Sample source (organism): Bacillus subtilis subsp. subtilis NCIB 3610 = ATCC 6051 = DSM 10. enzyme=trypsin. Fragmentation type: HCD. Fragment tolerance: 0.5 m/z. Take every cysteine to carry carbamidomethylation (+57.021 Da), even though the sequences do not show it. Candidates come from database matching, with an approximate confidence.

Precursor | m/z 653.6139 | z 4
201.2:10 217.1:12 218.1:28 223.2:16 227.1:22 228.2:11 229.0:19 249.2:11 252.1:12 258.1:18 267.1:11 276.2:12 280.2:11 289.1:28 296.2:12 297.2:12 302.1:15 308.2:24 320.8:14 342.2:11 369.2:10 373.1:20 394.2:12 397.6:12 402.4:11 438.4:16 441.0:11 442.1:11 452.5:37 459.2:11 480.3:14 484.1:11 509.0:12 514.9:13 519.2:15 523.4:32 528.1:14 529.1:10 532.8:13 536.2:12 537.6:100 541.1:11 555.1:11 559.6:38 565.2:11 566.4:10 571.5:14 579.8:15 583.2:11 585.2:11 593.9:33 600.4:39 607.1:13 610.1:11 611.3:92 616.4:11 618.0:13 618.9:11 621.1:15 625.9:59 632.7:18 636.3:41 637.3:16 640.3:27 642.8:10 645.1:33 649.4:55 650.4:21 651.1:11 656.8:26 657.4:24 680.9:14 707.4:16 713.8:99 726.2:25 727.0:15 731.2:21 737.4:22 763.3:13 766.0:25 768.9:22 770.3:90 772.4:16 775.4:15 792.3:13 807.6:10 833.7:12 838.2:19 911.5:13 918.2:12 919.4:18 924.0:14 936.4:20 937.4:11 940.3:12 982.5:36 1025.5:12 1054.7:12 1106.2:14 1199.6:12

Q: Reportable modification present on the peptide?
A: No.

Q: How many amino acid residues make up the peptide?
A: Length: 25 residues.

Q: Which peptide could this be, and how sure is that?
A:
1) LGHNNIGTEHILLGLVREGEGIAAK (secure)

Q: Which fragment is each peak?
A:
* 218.1 = y2
* 280.2 = a3
* 289.1 = y3
* 308.2 = b3
* 402.4 = y4
* 459.2 = y5
* 519.2 = b5-NH3
* 536.2 = b5
* 537.6 = b10^2+
* 559.6 = y16^3+
* 593.9 = b11^2+
* 600.4 = y12^2+
* 636.3 = y18^3+
* 645.1 = y7
* 713.8 = y14^2+
* 770.3 = y15^2+
* 792.3 = b15^2+
* 919.4 = b9-NH3 or b17^2+
* 936.4 = b9
* 937.4 = b9 isotope
* 982.5 = y19^2+
* 1199.6 = y12

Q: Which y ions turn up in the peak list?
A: y2, y3, y4, y5, y7, y12, y14, y15, y16, y18 and y19.

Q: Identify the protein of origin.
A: Negative regulator of genetic competence ClpC/MecB (clpC, P37571), residues 24 to 48.